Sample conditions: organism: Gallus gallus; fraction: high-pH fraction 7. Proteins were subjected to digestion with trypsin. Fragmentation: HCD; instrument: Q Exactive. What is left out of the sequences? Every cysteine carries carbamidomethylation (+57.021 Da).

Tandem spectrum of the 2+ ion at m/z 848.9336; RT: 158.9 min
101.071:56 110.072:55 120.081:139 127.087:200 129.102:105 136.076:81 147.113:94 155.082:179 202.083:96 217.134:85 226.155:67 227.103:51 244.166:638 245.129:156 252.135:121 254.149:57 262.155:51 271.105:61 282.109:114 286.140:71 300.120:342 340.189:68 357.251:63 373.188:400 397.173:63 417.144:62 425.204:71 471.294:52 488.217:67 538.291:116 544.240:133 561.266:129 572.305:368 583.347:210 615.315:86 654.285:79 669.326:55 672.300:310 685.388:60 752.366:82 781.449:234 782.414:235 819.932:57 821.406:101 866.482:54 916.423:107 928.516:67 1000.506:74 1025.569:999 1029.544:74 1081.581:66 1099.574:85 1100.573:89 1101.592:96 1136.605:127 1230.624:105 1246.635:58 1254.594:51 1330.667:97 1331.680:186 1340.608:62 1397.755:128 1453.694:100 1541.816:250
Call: PSDPFQPFPTPEIPK (confidence 99%)
Theoretical neutral mass: 1695.8508 Da
Order not shown by the fragments: P1-D3, P9-T10, P11-E12
Peak annotations:
101.071 imm(Q)
120.081 imm(F)
129.102 y(1)-H2O
147.113 y(1)
217.134 internal-PF-CO
226.155 y(2)-H2O
227.103 internal-PE
244.166 y(2)
245.129 internal-PF
282.109 b(3)-H2O
300.120 b(3)
340.189 internal-PEI
357.251 y(3)
373.188 internal-PFQ
397.173 b(4)
425.204 internal-PTPE
488.217 internal-DPFQ
538.291 internal-PTPEI
544.240 b(5)
583.347 y(5)
654.285 b(6)-H2O
669.326 internal-PFPTPE
672.300 b(6)
781.449 y(7)
916.423 b(8)
928.516 y(8)
1025.569 y(9)
1136.605 y(10)-NH3
1340.608 b(12)
1397.755 y(12)
1453.694 b(13)